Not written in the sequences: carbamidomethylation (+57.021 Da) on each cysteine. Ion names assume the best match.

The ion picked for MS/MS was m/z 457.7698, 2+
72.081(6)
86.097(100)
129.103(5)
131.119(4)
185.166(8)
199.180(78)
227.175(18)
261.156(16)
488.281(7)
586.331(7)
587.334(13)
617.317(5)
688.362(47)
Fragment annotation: 261.156 -> y3 +GGK | 488.281 -> y6 +GGL | 617.317 -> y7 +E | 688.362 -> y8 +A | 227.175 -> b2 +LI | 129.103 -> y1-H2O | 199.180 -> a2 | 86.097 -> imm. L/I
Proposed sequence: LIAEGGLGGK 90%
Modified residues: none
Molecular formula: C40H71N11O13
Monoisotopic mass: 913.5233 Da
Precursor error: +1.9 ppm
Bonds covered: 4 of 9
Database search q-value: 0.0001
From protein: Probable dual-specificity RNA methyltransferase RlmN (rlmN, A0A4Y4BAH4)
Location: 209-218
Order not fixed by the main ion series: G5-L7, G8-K10

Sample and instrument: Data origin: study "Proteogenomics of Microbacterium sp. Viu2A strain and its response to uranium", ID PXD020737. Organism(s): Microbacterium sp. Sample details: strain: Viu2A. Proteins were cut into peptides with trypsin. Spectra from Q Exactive HF.